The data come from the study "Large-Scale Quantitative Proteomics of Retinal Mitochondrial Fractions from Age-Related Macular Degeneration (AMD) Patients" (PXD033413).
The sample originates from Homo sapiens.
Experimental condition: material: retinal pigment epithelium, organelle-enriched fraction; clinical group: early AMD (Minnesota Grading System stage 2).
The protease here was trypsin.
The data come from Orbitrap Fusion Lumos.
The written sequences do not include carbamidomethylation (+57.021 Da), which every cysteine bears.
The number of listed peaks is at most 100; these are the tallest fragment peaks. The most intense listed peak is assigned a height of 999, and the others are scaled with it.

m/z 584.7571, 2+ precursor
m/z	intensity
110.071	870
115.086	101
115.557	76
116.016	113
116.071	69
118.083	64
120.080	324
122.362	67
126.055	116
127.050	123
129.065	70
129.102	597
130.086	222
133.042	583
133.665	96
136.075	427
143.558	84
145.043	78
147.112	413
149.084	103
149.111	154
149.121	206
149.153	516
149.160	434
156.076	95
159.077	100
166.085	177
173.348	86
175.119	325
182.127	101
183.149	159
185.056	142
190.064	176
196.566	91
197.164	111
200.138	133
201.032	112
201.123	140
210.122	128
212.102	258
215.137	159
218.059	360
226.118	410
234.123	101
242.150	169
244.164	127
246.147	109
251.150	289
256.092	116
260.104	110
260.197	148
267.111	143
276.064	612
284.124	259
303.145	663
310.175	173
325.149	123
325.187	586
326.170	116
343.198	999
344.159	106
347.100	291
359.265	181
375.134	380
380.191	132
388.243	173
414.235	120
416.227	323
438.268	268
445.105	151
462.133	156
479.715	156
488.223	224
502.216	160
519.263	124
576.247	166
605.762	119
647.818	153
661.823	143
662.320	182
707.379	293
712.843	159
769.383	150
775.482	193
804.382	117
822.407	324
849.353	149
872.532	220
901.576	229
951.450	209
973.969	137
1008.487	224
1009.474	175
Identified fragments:
y1	166.09
y2	303.15
y3	416.23
y5	707.38
y6	822.41
y7	951.45
y8	1008.49
b2	218.06
b3	347.10
b4	462.13
b8++	502.22
b7-NH3	849.35
a1	133.04
a2	190.06
prec-NH3++	576.25
imm H	110.07
imm F	120.08
imm Y	136.08
Match: CGEDYKLHF, very strong, 99%
Theoretical neutral mass: 1167.5019 Da | Intensity explained: 29% | Bonds covered: 7 of 8 | Termini: one end was not made by the enzyme | Stretches of unproven order: Y5-K6